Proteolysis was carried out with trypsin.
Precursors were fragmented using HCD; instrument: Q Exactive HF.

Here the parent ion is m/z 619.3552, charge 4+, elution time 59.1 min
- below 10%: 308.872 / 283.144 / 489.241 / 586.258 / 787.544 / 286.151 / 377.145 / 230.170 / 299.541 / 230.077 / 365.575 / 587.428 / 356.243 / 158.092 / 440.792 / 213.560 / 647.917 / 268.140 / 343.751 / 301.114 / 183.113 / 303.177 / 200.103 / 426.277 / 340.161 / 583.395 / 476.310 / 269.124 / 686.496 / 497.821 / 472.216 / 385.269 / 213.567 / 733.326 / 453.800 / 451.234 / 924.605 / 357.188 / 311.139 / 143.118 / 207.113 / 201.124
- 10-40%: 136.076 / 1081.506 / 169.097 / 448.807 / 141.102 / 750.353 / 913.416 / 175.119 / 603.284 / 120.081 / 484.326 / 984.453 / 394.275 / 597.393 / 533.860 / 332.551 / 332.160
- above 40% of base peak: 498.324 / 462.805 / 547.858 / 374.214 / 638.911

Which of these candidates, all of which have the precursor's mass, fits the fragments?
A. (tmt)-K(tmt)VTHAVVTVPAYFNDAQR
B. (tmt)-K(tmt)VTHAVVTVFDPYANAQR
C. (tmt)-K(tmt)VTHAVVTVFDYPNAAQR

Answer: A
b and y ions that find a matching peak: 23 for A, 18 for B and 18 for C.

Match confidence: 99%
Peaks accounted for: 120.08 Imm-F; 136.08 Imm-Y; 141.10 internal-PA-CO; 158.09 y1-NH3; 169.10 internal-PA; 175.12 y1; 183.11 internal-VT-H2O; 200.10 internal-AQ; 201.12 internal-VT; 230.08 internal-ND; 230.17 tag ion; 283.14 internal-YF-CO; 286.15 y2-NH3; 301.11 internal-NDA; 303.18 y2; 308.87 b4+++; 311.14 internal-YF; 332.16 internal-PAY; 332.55 b5+++; 343.75 b2++; 357.19 y3-NH3; 365.58 b6+++; 374.21 y3; 377.15 internal-FND; 385.27 b3-H2O++; 394.28 b3++; 453.80 b4-H2O++; 462.81 b4++; 472.22 y4-NH3; 489.24 y4; 498.32 b5++; 547.86 b6++; 586.26 y5-NH3; 587.43 b1; 597.39 b7++; 603.28 y5; 638.91 b8-H2O++; 647.92 b8++; 686.50 b2; 733.33 y6-NH3; 750.35 y6; 787.54 b3; 913.42 y7; 924.61 b4; 984.45 y8; 1081.51 y9